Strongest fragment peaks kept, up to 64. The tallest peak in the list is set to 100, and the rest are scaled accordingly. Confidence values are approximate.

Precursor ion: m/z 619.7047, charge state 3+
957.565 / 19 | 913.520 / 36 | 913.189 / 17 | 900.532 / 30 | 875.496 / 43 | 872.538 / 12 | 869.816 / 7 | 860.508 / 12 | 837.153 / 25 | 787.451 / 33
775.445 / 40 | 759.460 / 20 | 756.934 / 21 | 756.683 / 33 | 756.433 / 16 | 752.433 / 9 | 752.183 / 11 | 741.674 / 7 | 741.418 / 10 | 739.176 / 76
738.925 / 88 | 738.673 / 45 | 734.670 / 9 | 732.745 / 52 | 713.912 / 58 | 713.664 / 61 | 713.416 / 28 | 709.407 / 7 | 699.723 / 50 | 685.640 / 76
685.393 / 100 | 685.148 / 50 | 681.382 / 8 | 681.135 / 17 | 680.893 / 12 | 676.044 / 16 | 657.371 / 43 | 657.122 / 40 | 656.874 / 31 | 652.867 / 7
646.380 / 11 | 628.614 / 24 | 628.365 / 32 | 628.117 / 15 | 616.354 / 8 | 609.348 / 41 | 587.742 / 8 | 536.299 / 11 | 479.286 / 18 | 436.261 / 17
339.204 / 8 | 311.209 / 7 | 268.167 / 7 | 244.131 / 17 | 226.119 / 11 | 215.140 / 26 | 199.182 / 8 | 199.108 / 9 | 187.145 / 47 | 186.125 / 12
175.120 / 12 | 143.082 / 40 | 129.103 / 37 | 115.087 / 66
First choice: VAIREFALPTLSIEGLK
Confidence in the match: good, 90%
Formula: C86H145N21O24; Calculated mass: 1856.0771 Da; Precursor mass error: +8.1 ppm; Explained intensity: 13%; Bonds covered: 6 of 16; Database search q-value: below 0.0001; Neutral mass: 1856.092 Da; Residues the ladder does not order: V1-R4, E5-A7, S12-K17
Identified fragments:
y1-H2O	129.10
y9^2	479.29
y6-H2O	628.37
y6	646.38
y13^2	709.41
y7	759.46
b7	787.45
y8	860.51
a8	872.54
b8	900.53
y9	957.57

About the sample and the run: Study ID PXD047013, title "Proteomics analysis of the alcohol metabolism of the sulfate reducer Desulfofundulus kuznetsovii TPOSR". Sampled organism(s): Desulfofundulus sp. TPOSR. The study asks which enzymes a newly isolated thermophilic sulfate reducer uses to oxidise methanol, since its methyl transferase operon is incomplete. Cells were grown with sulfate and methanol, ethanol or lactate as electron donor, in medium with or without cobalt and vitamin B12, and whole-cell proteomes were compared by label-free quantification. Sample conditions: strain: TPOSR (DSM 110707); genome: GCF_011393055.1; material: cells; treatment: lactate (20 mM) as electron donor; time: mid-exponential phase. The enzyme used for digestion was trypsin. Instrument used: Orbitrap Exploris 480. Fragmentation used: HCD.